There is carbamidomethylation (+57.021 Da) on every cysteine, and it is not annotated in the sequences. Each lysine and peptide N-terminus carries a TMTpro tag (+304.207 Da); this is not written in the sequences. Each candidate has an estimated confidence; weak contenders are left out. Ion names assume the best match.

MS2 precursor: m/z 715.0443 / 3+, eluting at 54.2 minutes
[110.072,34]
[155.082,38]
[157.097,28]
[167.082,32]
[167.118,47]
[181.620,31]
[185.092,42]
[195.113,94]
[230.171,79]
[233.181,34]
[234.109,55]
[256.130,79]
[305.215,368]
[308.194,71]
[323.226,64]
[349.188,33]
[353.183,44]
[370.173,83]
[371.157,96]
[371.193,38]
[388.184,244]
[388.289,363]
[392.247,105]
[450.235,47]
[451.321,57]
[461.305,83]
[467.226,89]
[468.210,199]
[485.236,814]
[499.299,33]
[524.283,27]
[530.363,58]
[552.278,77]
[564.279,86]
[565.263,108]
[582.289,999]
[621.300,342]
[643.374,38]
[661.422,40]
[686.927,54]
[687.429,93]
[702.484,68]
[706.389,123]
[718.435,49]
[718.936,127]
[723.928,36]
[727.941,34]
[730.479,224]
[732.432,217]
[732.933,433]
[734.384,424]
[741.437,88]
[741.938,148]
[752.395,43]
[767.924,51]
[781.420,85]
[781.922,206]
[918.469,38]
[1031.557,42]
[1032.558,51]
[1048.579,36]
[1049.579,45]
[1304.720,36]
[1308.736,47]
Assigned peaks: 234.109 y2 +TN, 388.184 y4 +PG, 485.236 y5 +P, 582.289 y6 +P, 392.247 b1 +S, 552.278 b2 +C, 752.395 b4 +SI, 781.420 b8²⁺, 370.173 y4-H2O, 371.157 y4-NH3, 467.226 y5-H2O, 468.210 y5-NH3, 564.279 y6-H2O, 565.263 y6-NH3, 621.300 b3-H2O, 734.384 b4-H2O, 918.469 b6-H3PO4, 1031.557 b7-H3PO4, 732.432 b8-H3PO4²⁺, 524.283 a2, 155.082 internal PG, 167.118 internal PP-CO, 195.113 internal PP, 256.130 internal PGT, 349.188 internal PPPG, 353.183 internal PPGT, 450.235 internal PPPGT, 530.363 internal KP, 305.215 cleaved tag, 1032.558 b7-H3PO4+i
Leading candidate: SCSIPS[Phospho]IKPPPGTN
ID confidence: 80%
Close rivals: SCS[Phospho]IPSIKPPPGTN 20%
The peaks do not settle the modification site.
Protein match: Keratin-like protein KRT222 (Krt222, Q8CCX5)

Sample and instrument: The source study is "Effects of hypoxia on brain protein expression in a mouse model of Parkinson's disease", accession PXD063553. The analysed material came from Mus musculus. Experimental condition: strain: C57BL/6J; material: substantia nigra; extract: phosphopeptide enrichment (Fe-NTA); method: TMTpro multiplex, Orbitrap LC-MS/MS; mixed conditions: alpha-synuclein monomer or preformed fibril injection, normoxia (21% oxygen) or hypoxia (11% oxygen). Peptides were generated by digestion with trypsin. The technique used to fragment the peptides was HCD.